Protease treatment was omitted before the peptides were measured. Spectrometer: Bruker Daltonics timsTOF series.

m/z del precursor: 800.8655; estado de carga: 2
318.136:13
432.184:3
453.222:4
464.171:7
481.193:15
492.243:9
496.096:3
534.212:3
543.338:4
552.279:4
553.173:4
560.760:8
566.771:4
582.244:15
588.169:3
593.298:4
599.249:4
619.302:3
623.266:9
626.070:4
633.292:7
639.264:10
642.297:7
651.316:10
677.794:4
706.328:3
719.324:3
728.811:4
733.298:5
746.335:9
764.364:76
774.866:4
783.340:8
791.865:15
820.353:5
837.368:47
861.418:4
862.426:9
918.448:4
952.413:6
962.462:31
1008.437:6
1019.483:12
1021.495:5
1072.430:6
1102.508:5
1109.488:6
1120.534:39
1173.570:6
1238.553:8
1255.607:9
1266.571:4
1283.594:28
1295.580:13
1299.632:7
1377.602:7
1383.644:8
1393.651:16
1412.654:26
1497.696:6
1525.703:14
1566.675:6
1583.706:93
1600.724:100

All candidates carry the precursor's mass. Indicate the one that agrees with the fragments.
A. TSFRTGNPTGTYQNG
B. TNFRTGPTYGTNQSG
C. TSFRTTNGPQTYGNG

Answer: A

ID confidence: near certain, 99%
Labelled peaks: precursor = 1600.724 | b7 = 764.364 | y8 = 837.368 | b11 = 1120.534 | b9 = 962.462 | b12 = 1283.594 | y13 = 1412.654 | b13-H2O = 1393.651 | y4 = 481.193 | precursor-H2O^2+ = 791.865 | y5 = 582.244 | b14 = 1525.703 | y3 = 318.136 | b10 = 1019.483 | y6 = 639.264 | b4 = 492.243 | b7-H2O = 746.335 | a12 = 1255.607 | b11^2+ = 560.760 | b12^2+ = 642.297 | y12^2+ = 633.292 | y4-NH3 = 464.171 | a14 = 1497.696 | y10 = 1008.437 | y11 = 1109.488 | y8-NH3 = 820.353 | b11-H2O = 1102.508 | b5 = 593.298 | b12-NH3 = 1266.571 | b8 = 861.418 | b13^2+ = 706.328